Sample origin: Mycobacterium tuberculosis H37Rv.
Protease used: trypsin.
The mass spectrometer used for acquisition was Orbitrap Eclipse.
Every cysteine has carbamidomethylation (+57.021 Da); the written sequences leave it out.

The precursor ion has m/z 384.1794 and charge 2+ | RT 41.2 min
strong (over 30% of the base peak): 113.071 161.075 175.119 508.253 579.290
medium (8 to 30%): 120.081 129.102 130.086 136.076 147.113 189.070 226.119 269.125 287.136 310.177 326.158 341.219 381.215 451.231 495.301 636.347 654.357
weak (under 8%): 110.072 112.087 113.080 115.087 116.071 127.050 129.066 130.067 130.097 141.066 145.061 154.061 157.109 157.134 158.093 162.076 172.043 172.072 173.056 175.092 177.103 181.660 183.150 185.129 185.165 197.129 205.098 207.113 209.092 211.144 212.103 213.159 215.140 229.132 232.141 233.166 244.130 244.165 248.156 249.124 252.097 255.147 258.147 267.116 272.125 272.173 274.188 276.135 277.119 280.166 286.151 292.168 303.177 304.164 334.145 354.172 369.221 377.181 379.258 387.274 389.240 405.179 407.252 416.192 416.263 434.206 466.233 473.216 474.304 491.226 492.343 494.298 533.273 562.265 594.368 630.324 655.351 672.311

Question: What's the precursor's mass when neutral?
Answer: By the relation M = (m/z − 1.00728) × 2, M is 766.344 Da.

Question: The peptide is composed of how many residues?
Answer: 7 amino acid residues.

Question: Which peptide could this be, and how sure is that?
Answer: GMAGFER (prob. 0.99)

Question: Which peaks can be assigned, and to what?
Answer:
  112.087 imm(R-17)
  120.081 imm(F)
  157.109 y1-18
  158.093 y1-17
  161.075 a2
  162.076 a2 iso1
  175.119 y1
  189.070 b2
  276.135 internal-AGF
  286.151 y2-18
  287.136 y2-17
  304.164 y2
  405.179 internal-AGFE
  434.206 y3-17
  451.231 y3
  491.226 y4-17
  508.253 y4
  562.265 y5-17
  579.290 y5

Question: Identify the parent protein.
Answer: Probable acyl-CoA dehydrogenase FadE20 (fadE20, O33229), residues 196 to 202.

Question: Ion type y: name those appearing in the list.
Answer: y1, y2, y3, y4 and y5.